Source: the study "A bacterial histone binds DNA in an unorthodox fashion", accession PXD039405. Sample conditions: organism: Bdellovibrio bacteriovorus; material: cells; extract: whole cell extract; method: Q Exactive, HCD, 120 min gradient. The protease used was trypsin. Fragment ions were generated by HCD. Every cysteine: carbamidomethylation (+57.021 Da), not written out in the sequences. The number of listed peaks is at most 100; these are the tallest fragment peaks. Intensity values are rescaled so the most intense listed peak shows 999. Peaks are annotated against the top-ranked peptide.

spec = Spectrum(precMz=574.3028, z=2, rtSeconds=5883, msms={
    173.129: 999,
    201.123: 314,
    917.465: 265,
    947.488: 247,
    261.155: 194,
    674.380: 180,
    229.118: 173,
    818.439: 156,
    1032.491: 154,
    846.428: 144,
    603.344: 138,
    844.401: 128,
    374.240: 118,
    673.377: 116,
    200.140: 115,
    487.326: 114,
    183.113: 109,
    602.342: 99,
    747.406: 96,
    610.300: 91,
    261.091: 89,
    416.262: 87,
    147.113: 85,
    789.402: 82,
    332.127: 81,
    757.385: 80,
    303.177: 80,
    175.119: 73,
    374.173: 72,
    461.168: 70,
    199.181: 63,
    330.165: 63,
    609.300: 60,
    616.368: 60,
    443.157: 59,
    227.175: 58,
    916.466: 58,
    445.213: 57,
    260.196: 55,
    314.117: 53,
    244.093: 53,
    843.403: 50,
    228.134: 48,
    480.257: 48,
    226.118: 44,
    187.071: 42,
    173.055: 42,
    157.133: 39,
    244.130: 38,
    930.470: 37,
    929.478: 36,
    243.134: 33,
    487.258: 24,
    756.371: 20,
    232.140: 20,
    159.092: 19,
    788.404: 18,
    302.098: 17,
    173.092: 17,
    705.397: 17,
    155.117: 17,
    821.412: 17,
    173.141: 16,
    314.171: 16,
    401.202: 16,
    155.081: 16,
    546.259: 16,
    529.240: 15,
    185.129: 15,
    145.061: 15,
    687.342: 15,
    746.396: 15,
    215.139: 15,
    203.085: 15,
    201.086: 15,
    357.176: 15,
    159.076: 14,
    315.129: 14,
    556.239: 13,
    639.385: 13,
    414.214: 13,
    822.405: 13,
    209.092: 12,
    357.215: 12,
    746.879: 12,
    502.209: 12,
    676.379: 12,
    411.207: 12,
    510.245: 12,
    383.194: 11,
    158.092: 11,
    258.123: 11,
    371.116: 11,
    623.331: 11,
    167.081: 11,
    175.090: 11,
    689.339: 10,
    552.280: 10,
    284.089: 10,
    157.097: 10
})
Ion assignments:
* 147.113 = y1
* 173.092 = EA-28 internal
* 173.129 = a2
* 175.090 = AM-28 internal
* 183.113 = b2-18
* 199.181 = LI-28 internal
* 200.140 = IN-28 internal
* 201.086 = EA internal
* 201.123 = b2
* 203.085 = AM internal
* 215.139 = IE-28 internal
* 227.175 = LI internal
* 228.134 = IN internal
* 243.134 = IE internal
* 244.130 = y2-17
* 261.091 = ME internal
* 261.155 = y2
* 314.117 = EAM-18 internal
* 314.171 = IEA internal
* 330.165 = b3
* 332.127 = EAM internal
* 357.215 = y3-17
* 374.173 = MEL internal
* 374.240 = y3
* 383.194 = b4-18
* 401.202 = b4
* 445.213 = IEAM internal
* 461.168 = EAME internal
* 487.258 = MELI internal
* 487.326 = y4
* 616.368 = y5
* 747.406 = y6
* 818.439 = y7
* 929.478 = y8-18
* 930.470 = y8-17
* 947.488 = y8
Best hit: SIEAMELINK 99%
Modified residues: none
Elemental formula: C49H86N12O17S
Monoisotopic mass: 1146.5955 Da
Precursor error: -3.8 ppm
Share of listed intensity explained: 54%
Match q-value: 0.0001
Observed mass: 1146.591 Da
Order not fixed by the main ion series: S1-I2
Apparently also in the isolation window: LDAGDAWIAGR (2+), giving y1 175.119, b2 229.118, y2 232.140, y3 303.177, b4 357.176, y4 416.262, y5 602.342, y6 673.377, y7 788.404, y9 916.466